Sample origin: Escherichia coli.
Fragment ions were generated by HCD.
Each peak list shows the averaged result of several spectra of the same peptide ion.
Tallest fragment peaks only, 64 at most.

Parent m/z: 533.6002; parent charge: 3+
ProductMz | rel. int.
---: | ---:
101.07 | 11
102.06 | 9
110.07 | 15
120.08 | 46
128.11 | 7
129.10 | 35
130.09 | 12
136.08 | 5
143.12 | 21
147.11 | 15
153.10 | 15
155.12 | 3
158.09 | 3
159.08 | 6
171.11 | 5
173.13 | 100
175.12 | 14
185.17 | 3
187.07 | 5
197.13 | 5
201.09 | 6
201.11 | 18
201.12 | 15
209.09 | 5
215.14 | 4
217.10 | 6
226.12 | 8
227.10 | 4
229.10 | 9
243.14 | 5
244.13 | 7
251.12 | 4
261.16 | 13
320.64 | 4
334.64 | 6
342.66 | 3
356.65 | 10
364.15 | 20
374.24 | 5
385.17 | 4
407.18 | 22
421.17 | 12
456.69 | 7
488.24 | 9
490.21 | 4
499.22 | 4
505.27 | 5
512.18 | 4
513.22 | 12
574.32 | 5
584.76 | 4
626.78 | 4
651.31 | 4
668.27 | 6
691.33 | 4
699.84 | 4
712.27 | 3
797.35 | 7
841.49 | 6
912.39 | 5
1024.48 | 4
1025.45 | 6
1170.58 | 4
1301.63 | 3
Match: TVPMFNEALAELNK with a sodium ion in place of a proton (+21.982 Da) (unlocalised) (99%)
Protein: Small ribosomal subunit protein uS2 (rpsB, P0A7V0)
Peak assignments: 102.06 Imm-E | 120.08 Imm-F | 129.10 y1-18 | 130.09 y1-17 | 147.11 y1 | 173.13 a2 | 201.12 b2 | 244.13 y2-17 | 261.16 y2 | 374.24 y3 | 490.21 int(PMFN) | 574.32 y5 | 651.31 y11(2+) | 691.33 y12-17(2+) | 699.84 y12(2+) | 712.27 int(PMFNE(na)A) | 912.39 b8 | 1170.58 y10 | 1301.63 y11